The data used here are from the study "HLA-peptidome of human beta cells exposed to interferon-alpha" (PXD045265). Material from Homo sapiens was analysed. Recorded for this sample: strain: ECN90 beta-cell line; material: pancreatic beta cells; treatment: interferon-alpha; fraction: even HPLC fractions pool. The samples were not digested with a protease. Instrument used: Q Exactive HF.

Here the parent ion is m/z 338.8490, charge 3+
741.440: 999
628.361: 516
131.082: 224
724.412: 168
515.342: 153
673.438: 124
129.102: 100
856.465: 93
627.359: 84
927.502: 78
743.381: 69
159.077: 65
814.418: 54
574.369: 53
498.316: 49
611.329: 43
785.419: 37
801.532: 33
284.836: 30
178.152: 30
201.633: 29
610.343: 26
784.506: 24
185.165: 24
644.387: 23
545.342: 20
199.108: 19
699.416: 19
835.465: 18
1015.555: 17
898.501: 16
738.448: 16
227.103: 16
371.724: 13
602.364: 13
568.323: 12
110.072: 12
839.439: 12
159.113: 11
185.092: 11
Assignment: SADPEARRL 0.99
Formula: C41H71N15O15
Calculated monoisotopic mass: 1013.5254 Da
Precursor error: -0.2 ppm
Share of listed intensity explained: 60%
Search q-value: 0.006
Protein's organism: Homo sapiens
Observed mass: 1013.525 Da
Residues whose order the peaks leave open: A6-L9
Annotated peaks:
131.082  a2
159.077  b2
199.108  internal PE-28
227.103  internal PE
498.316  y4-17
515.342  y4
610.343  internal PEARR
627.359  y5-17
644.387  y5
724.412  y6-17
741.440  y6
839.439  y7-17
856.465  y7
927.502  y8